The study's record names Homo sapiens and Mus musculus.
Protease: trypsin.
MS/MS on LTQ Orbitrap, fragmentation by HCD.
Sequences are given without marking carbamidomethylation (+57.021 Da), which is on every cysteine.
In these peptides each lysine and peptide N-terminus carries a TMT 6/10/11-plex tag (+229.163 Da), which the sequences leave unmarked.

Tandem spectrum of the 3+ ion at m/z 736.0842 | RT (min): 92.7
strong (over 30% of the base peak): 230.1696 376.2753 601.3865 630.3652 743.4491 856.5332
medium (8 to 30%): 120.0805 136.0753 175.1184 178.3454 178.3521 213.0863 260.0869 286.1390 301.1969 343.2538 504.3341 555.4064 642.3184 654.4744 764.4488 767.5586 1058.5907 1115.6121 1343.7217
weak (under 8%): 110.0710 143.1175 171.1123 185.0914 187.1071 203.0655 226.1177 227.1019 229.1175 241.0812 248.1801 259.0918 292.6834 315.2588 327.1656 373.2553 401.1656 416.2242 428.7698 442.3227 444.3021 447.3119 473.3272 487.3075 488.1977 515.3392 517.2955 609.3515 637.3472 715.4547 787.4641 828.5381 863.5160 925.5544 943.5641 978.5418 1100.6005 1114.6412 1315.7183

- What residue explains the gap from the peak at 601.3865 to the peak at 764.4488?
  It works out to 163.0623, which fits tyrosine (Y) (residue mass 163.0633).

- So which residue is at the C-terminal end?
  K = lysine.

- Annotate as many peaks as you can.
  - 376.2753: y1 +K
- 504.3341: y2 +Q
- 601.3865: y3 +P
- 301.1969: y3(2+)
- 764.4488: y4 +Y
- 863.5160: y5 +V
- 978.5418: y6 +D
- 343.2538: b1 +I
- 444.3021: b2 +T
- 515.3392: b3 +A
- 630.3652: b4 +D
- 743.4491: b5 +L
- 856.5332: b6 +L
- 943.5641: b7 +S
- 1058.5907: b8 +N(deam)
- 1115.6121: b9 +G
- 1343.7217: b11 +ID
- 487.3075: y2-17
- 292.6834: y3-17(2+)
- 925.5544: b7-18
- 315.2588: a1
- 715.4547: a5
- 828.5381: a6
- 143.1175: internal GI-28
- 171.1123: internal GI
- 203.0655: internal SN(deam)
- 226.1177: internal PQ
- 229.1175: internal DL
- 260.0869: internal SN(deam)G
- 286.1390: internal N(deam)GI
- 401.1656: internal N(deam)GID
- 136.0753: imm(Y)
- 230.1696: cleaved tag

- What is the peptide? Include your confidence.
  1. ITADLLSN(deam)GIDVYPQK (0.99)

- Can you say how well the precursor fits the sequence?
  The calculated m/z comes out at 736.0839, for an error of +0.4 ppm.